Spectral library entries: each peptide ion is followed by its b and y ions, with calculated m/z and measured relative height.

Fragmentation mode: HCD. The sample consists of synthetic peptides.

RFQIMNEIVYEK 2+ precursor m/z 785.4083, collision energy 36
147.113 240 y(1)
276.155 160 y(2)
304.177 10 b(2)
395.705 20 b(6)(2+)
432.235 40 b(3)
439.219 260 y(3)
460.226 200 b(7)(2+)
516.768 10 b(8)(2+)
538.287 90 y(4)
545.319 110 b(4)
651.371 20 y(5)
676.360 170 b(5)
790.403 190 b(6)
919.445 999 b(7)
1032.530 420 b(8)
1131.598 320 b(9)
1266.640 170 y(10)
1294.661 70 b(10)
1423.704 40 b(11)

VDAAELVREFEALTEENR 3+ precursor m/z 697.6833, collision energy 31
175.119 40 y(1)
215.103 380 b(2)
286.140 210 b(3)
289.162 110 y(2)
324.651 20 y(5)(2+)
357.177 50 b(4)
418.204 100 y(3)
486.219 30 b(5)
492.261 30 b(9)(2+)
547.247 170 y(4)
599.304 30 b(6)
630.317 50 b(11)(2+)
648.295 480 y(5)
665.836 20 b(12)(2+)
697.339 160 y(11)(2+)
698.372 30 b(7)
746.873 320 y(12)(2+)
761.379 190 y(6)
803.415 440 y(13)(2+)
832.416 220 y(7)
854.473 20 b(8)
867.936 689 y(14)(2+)
903.455 629 y(15)(2+)
938.974 999 y(16)(2+)
961.458 90 y(8)
983.516 80 b(9)
996.487 789 y(17)(2+)
1108.527 30 y(9)
1130.584 40 b(10)
1237.570 40 y(10)
1259.627 70 b(11)
1330.664 120 b(12)
1443.748 20 b(13)

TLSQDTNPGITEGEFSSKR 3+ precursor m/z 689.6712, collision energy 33
175.119 180 y(1)
215.139 539 b(2)
302.171 70 b(3)
303.214 30 y(2)
312.677 30 y(5)(2+)
390.246 50 y(3)
405.709 50 y(7)(2+)
477.278 100 y(4)
520.754 90 y(9)(2+)
545.257 20 b(5)
577.296 60 y(10)(2+)
605.807 60 y(11)(2+)
624.346 200 y(5)
654.333 999 y(12)(2+)
711.355 150 y(13)(2+)
753.389 110 y(6)
760.347 60 b(7)
761.878 120 y(14)(2+)
810.410 500 y(7)
819.392 200 y(15)(2+)
883.421 50 y(16)(2+)
914.421 70 b(9)
926.937 340 y(17)(2+)
939.453 310 y(8)
1040.501 819 y(9)
1153.585 110 y(10)
1210.606 160 y(11)
1307.659 729 y(12)
1421.702 50 y(13)
1522.750 30 y(14)

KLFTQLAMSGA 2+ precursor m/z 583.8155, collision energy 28
147.076 719 y(2)
234.108 909 y(3)
242.186 40 b(2)
365.149 270 y(4)
366.226 140 b(6)(2+)
389.255 110 b(3)
401.745 260 b(7)(2+)
436.186 80 y(5)
467.265 30 b(8)(2+)
490.302 40 b(4)
510.781 80 b(9)(2+)
539.292 20 b(10)(2+)
549.270 90 y(6)
618.361 170 b(5)
731.445 380 b(6)
802.482 999 b(7)
933.523 779 b(8)
1020.555 350 b(9)
1077.576 100 b(10)

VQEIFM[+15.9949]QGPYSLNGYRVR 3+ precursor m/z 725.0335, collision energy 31
175.119 122 y(1)
228.134 877 b(2)
274.187 24 y(2)
357.177 646 b(3)
470.261 61 b(4)
482.770 61 y(8)(2+)
612.828 158 y(10)(2+)
641.339 585 y(11)(2+)
650.373 24 y(5)
705.368 463 y(12)(2+)
778.886 378 y(13)(2+)
852.420 816 y(14)(2+)
908.962 487 y(15)(2+)
973.483 999 y(16)(2+)
1037.512 97 y(17)(2+)
1224.648 12 y(10)

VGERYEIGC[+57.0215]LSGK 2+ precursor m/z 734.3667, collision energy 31
147.113 320 y(1)
157.097 30 b(2)
204.134 689 y(2)
286.140 20 b(3)
291.166 999 y(3)
404.250 230 y(4)
424.219 20 b(7)(2+)
442.241 110 b(4)
452.730 30 b(8)(2+)
532.745 100 b(9)(2+)
564.281 90 y(5)
589.287 40 b(10)(2+)
591.800 150 y(10)(2+)
605.304 60 b(5)
621.302 350 y(6)
632.803 50 b(11)(2+)
656.322 30 y(11)(2+)
661.314 20 b(12)(2+)
684.832 110 y(12)(2+)
847.431 340 b(7)
863.429 40 y(8)
904.452 260 b(8)
1026.492 80 y(9)
1064.483 410 b(9)
1177.567 330 b(10)
1264.599 310 b(11)
1321.620 190 b(12)
1368.658 10 y(12)

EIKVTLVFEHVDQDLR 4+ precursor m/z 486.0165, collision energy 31
175.119 160 y(1)
243.134 20 b(2)
288.203 999 y(2)
371.229 20 b(3)
403.230 100 y(3)
441.725 929 y(7)(2+)
470.297 80 b(4)
506.246 220 y(8)(2+)
531.289 290 y(4)
579.781 929 y(9)(2+)
629.315 549 y(10)(2+)
646.315 639 y(5)
684.429 130 b(6)
685.857 60 y(11)(2+)
745.384 609 y(6)
882.443 330 y(7)
1011.485 90 y(8)
1158.554 20 y(9)

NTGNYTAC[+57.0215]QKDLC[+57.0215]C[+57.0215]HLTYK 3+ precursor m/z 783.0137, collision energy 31
147.113 337 y(1)
216.098 852 b(2)
273.119 189 b(3)
310.176 252 y(2)
387.162 147 b(4)
411.224 494 y(3)
524.308 179 y(4)
550.226 84 b(5)
661.367 147 y(5)
669.321 84 y(10)(2+)
733.350 95 y(11)(2+)
813.365 358 y(12)(2+)
821.397 158 y(6)
848.884 568 y(13)(2+)
899.408 999 y(14)(2+)
980.939 442 y(15)(2+)
981.428 925 y(7)
1037.961 284 y(16)(2+)
1066.472 894 y(17)(2+)
1094.512 242 y(8)
1116.995 74 y(18)(2+)
1209.539 421 y(9)
1337.634 179 y(10)
1465.693 63 y(11)

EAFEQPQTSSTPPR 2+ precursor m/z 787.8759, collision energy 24
175.119 10 y(1)
201.087 70 b(2)
272.172 20 y(2)
348.155 80 b(3)
369.224 320 y(3)
470.272 40 y(4)
477.198 100 b(4)
485.751 100 y(9)(2+)
549.781 50 y(10)(2+)
557.304 50 y(5)
605.257 190 b(5)
614.302 20 y(11)(2+)
644.336 80 y(6)
687.836 80 y(12)(2+)
745.384 60 y(7)
830.368 20 b(7)
873.442 30 y(8)
931.416 10 b(8)
970.495 999 y(9)
1018.448 10 b(9)
1098.554 140 y(10)
1206.527 30 b(11)
1227.596 70 y(11)
1374.665 10 y(12)

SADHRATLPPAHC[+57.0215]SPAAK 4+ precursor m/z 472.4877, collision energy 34
147.113 767 y(1)
159.076 476 b(2)
218.150 383 y(2)
274.103 81 b(3)
284.135 70 b(5)(2+)
289.187 81 y(3)
319.654 70 b(6)(2+)
345.840 93 y(10)(3+)
370.178 279 b(7)(2+)
385.684 476 y(7)(2+)
386.240 465 y(4)
418.883 105 b(12)(3+)
426.720 732 b(8)(2+)
469.729 383 y(9)(2+)
473.272 290 y(5)
475.246 488 b(9)(2+)
501.237 221 b(14)(3+)
518.256 999 y(10)(2+)
523.773 186 b(10)(2+)
533.588 70 b(15)(3+)
538.616 372 y(15)(3+)
557.267 70 b(16)(3+)
559.291 325 b(11)(2+)
576.958 372 y(16)(3+)
600.637 81 y(17)(3+)
627.821 116 b(12)(2+)
633.302 604 y(6)
707.836 70 b(13)(2+)
739.348 221 b(7)
751.352 116 b(14)(2+)
770.361 256 y(7)
835.397 151 b(16)(2+)
841.398 197 y(8)
852.432 546 b(8)
938.451 302 y(9)
1117.575 70 b(11)

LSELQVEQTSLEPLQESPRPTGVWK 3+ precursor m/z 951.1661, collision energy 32
147.113 135 y(1)
201.123 230 b(2)
330.166 580 b(3)
333.192 270 y(2)
443.250 216 b(4)
571.309 108 b(5)
642.838 54 y(11)(2+)
670.377 54 b(6)
687.382 108 y(6)
747.907 635 y(13)(2+)
812.428 95 y(14)(2+)
868.970 81 y(15)(2+)
912.486 203 y(16)(2+)
940.536 230 y(8)
963.010 230 y(17)(2+)
1027.039 108 y(18)(2+)
1027.568 364 y(9)
1083.058 122 b(19)(2+)
1091.561 230 y(19)(2+)
1141.095 122 y(20)(2+)
1156.611 243 y(10)
1205.124 81 y(21)(2+)
1284.670 162 y(11)
1397.754 54 y(12)
1494.806 999 y(13)
1623.849 175 y(14)
1824.923 54 b(16)
1925.013 67 y(17)

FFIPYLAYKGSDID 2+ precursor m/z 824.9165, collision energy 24
134.045 20 y(1)
247.129 60 y(2)
295.144 999 b(2)
408.228 230 b(3)
505.281 20 b(4)
621.306 599 y(11)(2+)
634.304 40 y(6)
668.344 30 b(5)
677.848 240 y(12)(2+)
701.856 30 b(12)(2+)
758.398 50 b(13)(2+)
781.428 50 b(6)
797.368 160 y(7)
852.465 30 b(7)
868.405 160 y(8)
981.489 90 y(9)
1144.552 60 y(10)
1241.605 969 y(11)
1354.689 60 y(12)